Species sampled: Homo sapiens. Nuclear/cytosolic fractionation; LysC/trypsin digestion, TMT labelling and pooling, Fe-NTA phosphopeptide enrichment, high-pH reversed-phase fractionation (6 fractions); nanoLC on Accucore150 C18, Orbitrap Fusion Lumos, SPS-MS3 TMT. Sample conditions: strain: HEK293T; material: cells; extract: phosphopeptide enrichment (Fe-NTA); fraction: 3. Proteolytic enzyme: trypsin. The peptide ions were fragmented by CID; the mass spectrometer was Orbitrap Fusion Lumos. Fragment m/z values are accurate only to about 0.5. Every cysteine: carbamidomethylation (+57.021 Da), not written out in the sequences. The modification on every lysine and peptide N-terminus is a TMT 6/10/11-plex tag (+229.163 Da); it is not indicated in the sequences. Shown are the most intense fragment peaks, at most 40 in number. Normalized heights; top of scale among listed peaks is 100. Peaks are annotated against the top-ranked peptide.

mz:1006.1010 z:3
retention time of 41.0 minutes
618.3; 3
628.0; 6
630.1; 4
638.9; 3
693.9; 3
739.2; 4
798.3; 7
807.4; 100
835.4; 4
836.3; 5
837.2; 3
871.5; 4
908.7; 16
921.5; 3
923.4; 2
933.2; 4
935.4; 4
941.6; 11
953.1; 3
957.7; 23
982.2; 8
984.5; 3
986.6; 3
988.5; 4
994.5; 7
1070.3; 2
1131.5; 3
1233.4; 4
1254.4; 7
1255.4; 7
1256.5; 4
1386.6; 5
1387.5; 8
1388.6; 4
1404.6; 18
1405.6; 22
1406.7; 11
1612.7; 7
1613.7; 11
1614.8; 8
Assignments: 618.3: y5, 1070.3: y9, 1254.4: y11 +PS, 1612.7: y14 +PCT, 1404.6: b11, 941.6: b7-H2O, 1386.6: b11-H2O, 1387.5: b11-NH3, 1388.6: b11-NH3 isotope
Ranked matches:
1) SSS(ph)SVTTSETQPCTPSSSDYSDLQR (0.15)
2) SS(ph)SSVTTSETQPCTPSSSDYSDLQR (0.15)
3) S(ph)SSSVTTSETQPCTPSSSDYSDLQR (0.10)
4) SSSS(ph)VTTSETQPCTPSSSDYSDLQR (0.10)
Localization is not certain.
Neutral mass: 3015.281 Da